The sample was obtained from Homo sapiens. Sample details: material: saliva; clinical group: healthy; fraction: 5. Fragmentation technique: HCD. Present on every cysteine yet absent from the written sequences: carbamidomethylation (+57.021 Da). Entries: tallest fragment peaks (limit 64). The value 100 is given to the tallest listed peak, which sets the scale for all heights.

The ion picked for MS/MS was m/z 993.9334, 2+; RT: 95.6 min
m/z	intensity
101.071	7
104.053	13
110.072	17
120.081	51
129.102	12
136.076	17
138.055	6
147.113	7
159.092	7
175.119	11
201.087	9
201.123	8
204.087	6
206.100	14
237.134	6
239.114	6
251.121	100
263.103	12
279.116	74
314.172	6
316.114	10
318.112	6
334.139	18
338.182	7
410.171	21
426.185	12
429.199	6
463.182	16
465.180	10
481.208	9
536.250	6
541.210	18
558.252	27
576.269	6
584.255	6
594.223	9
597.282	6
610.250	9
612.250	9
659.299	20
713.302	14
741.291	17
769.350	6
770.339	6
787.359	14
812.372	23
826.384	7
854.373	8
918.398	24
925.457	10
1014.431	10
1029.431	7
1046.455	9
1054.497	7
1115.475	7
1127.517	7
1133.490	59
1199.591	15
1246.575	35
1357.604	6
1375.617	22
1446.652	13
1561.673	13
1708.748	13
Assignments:
101.071	imm Q
104.053	imm M
110.072	imm H
120.081	imm F
201.087	internal AE
201.123	internal LS
237.134	internal HV
239.114	internal TH
251.121	a2+
263.103	internal FD
279.116	b2+
314.172	internal AEL
316.114	internal DAE
334.139	internal FDA
338.182	internal THV
410.171	internal FFD
426.185	b3+
429.199	internal DAEL
463.182	internal FDAE
481.208	internal FFDA
541.210	b4+
558.252	y5+
584.255	a5+
612.250	b5+
659.299	y6+
741.291	b6+
769.350	y7-H2O+
770.339	y7-NH3+
787.359	y7+
826.384	a7+
854.373	b7+
918.398	y8+
1029.431	y9-NH3+
1046.455	y9+
1115.475	y10-H2O+
1133.490	y10+
1246.575	y11+
1357.604	y12-H2O+
1375.617	y12+
1446.652	y13+
1561.673	y14+
1708.748	y15+
Interpretation: MFFDAELSQMQTHVSDT
Conf.: 99%
Other contenders: none
PTMs: none | Elemental formula: C85H127N21O30S2 | Error: +1.2 ppm | Matched intensity: 78% | Protein match: Keratin, type II cytoskeletal 5 (KRT5, P13647) | Position in protein: 305-321 | Observed mass: 1985.852 Da